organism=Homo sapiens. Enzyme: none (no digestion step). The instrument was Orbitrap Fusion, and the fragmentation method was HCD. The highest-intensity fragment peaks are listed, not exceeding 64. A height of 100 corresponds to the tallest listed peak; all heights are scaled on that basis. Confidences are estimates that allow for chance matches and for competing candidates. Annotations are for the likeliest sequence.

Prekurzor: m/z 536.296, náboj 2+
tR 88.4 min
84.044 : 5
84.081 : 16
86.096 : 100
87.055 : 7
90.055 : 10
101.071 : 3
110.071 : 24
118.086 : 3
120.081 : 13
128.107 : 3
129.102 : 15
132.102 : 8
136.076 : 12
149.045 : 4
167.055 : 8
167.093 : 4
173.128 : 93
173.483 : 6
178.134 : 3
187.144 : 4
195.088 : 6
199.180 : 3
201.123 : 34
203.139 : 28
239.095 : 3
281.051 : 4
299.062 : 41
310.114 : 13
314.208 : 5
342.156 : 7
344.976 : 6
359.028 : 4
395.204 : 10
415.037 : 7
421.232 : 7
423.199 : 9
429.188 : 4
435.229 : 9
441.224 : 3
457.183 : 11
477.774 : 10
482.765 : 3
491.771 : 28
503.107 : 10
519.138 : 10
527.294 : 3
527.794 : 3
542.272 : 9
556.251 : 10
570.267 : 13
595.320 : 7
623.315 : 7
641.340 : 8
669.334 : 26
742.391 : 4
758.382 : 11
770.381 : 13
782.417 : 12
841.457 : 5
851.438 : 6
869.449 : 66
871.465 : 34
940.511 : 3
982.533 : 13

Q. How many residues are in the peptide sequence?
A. The peptide is 10 residues long.

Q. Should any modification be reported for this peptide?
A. No, there is none to report.

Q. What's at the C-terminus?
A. Alanine [A].

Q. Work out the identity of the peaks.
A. 86.096 (immonium L/I), 90.055 (y(1)), 110.071 (immonium H), 120.081 (immonium F), 167.093 (GH-CO internal), 173.128 (a(2)), 195.088 (GH internal), 201.123 (b(2)), 203.139 (y(2)), 310.114 (DGH internal), 314.208 (b(3)), 342.156 (GHF internal), 423.199 (LDGH internal), 435.229 (b(8)^2+), 441.224 (GHFV internal), 457.183 (DGHF internal), 482.765 (b(9)-H2O^2+), 491.771 (b(9)^2+), 527.294 (precursor-H2O^2+), 527.794 (precursor-H2O^2+ M+1), 595.320 (a(6)), 623.315 (b(6)), 742.391 (a(7)), 758.382 (y(7)), 770.381 (b(7)), 841.457 (a(8)), 851.438 (b(8)-H2O), 869.449 (b(8)), 871.465 (y(8)), 982.533 (b(9))

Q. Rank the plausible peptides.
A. SLLDGHFVLA
Est. probability: 99%
Close rivals: -

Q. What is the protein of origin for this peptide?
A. Cell cycle checkpoint control protein RAD9A (RAD9A, Q99638), residues 254 to 263.

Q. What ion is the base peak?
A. The annotation at m/z 86.096 is immonium L/I, which stands for the immonium ion of leucine or isoleucine.

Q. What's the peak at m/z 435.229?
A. That's b(8)^2+ at m/z 435.229, in other words the first 8 residues (SLLDGHFV), charge 2+.

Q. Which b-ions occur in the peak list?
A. b2, b3, b6, b7, b8 and b9.